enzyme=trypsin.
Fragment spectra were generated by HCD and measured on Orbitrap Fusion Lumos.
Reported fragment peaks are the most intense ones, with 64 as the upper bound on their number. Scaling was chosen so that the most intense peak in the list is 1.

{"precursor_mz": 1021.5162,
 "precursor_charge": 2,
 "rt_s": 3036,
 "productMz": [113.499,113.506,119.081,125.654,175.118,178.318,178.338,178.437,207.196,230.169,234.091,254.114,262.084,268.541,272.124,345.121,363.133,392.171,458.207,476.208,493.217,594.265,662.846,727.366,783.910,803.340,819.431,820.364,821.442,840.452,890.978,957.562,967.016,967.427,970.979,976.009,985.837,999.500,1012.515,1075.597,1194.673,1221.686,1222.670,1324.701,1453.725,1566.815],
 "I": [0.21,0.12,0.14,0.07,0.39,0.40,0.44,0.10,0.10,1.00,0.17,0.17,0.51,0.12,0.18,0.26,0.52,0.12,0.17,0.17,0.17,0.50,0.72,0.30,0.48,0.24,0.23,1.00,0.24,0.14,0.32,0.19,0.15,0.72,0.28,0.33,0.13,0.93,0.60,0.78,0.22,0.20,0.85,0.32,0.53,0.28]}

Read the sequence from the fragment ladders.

Given a precursor m/z of 1021.5162 and a charge of 2+, the neutral mass equals 2041.018 Da.

We read the y series from the C-terminus, starting from water plus a proton (19.018):
y1 175.118: +156.100 = R
y3 392.171: +217.053 = a gap (could be C(+57.02) + G, in either order)
y4 493.217: +101.046 = T
y5 594.265: +101.048 = T
y7 820.364: +226.099 = a gap (could be E + P, in either order)
y8 967.427: +147.063 = F
y9 1324.701: +357.274 = K(+229.16)
y10 1453.725: +129.024 = E
y11 1566.815: +113.090 = L/I
Last y ion to whole peptide (MH+): 475.21 = a gap of unknown composition

Starting from a proton (1.007), the b series reads from the N-terminus:
b2 262.084: +261.077 = a gap (could be C(+57.02) + T, or M(+15.99) + N, in either order)
b3 363.133: +101.049 = T
b? 1075.597: +712.464 = a gap of unknown composition
b? 1222.670: +147.073 = F

The complement of y 1566.815 lies 113.08 from b 363.133: L/I

Result: [261.077]TLLEK[TMT6plex]F[226.099]TT[217.053]R, incomplete where a mass is shown. Leu and Ile weigh the same, so both are written L.

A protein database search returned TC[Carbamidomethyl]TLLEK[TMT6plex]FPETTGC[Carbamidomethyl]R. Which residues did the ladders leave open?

TC[Carbamidomethyl] weighs 261.078, for the gap of 261.077.
PE weighs 226.095, for the gap of 226.099.
GC[Carbamidomethyl] weighs 217.052, for the gap of 217.053.
Whole peptide: calculated 2041.018 Da, measured 2041.018.

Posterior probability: 99%
Fragment matches: {"y1+": 175.118, "cleaved tag": 230.169, "a2+": 234.091, "b2+": 262.084, "b3-H2O+": 345.121, "b3+": 363.133, "y3+": 392.171, "b4-H2O+": 458.207, "y4+": 493.217, "y5+": 594.265, "y9++": 662.846, "y10++": 727.366, "y11++": 783.910, "y7-NH3+": 803.340, "y7+": 820.364, "y12++": 840.452, "y13++": 890.978, "y8+": 967.427, "y14++": 970.979, "parent-H2O++": 1012.515, "b7+": 1075.597, "a8+": 1194.673, "b8+": 1222.670, "y9+": 1324.701, "y10+": 1453.725, "y11+": 1566.815}